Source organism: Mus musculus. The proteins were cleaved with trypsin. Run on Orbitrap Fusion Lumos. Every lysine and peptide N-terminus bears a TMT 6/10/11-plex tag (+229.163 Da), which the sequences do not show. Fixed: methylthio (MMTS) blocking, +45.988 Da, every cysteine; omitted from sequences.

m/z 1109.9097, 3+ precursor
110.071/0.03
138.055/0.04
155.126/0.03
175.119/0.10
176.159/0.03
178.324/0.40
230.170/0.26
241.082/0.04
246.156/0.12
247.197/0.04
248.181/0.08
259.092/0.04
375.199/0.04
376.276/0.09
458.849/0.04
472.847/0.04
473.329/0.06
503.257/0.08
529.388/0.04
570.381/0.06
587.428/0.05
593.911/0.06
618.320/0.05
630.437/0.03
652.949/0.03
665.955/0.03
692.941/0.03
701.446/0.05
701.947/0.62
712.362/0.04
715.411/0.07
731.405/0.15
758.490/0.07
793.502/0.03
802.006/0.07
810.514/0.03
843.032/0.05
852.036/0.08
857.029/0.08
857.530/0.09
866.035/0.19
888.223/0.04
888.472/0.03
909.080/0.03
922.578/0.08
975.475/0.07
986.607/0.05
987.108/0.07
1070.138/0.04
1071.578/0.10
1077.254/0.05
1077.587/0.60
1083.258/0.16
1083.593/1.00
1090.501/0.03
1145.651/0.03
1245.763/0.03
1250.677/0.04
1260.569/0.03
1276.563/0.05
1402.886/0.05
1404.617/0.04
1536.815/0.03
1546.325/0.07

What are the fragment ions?
175.12 = y1; 246.16 = y2; 375.20 = y3; 503.26 = y4; 715.41 = y6; 587.43 = b1; 472.85 = b2 2+; 529.39 = b3 2+; 593.91 = b4 2+; 1402.89 = b6; 701.95 = b6 2+; 758.49 = b7 2+; 692.94 = b6-H2O 2+; 857.03 = b9-H3PO4 2+; 1077.25 = parent-H3PO4 3+; 230.17 = whole tag; 857.53 = b9-H3PO4 2+ isotope

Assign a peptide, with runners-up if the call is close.
KKLETDIS[Phospho]QIQGEMEDIVQEAR
Estimated confidence: 0.90

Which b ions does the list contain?
b1, b2, b3, b4, b6 and b7.

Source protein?
Myosin-2 (Myh2, G3UW82), residues 1735 to 1756 (shared; other genes: 2).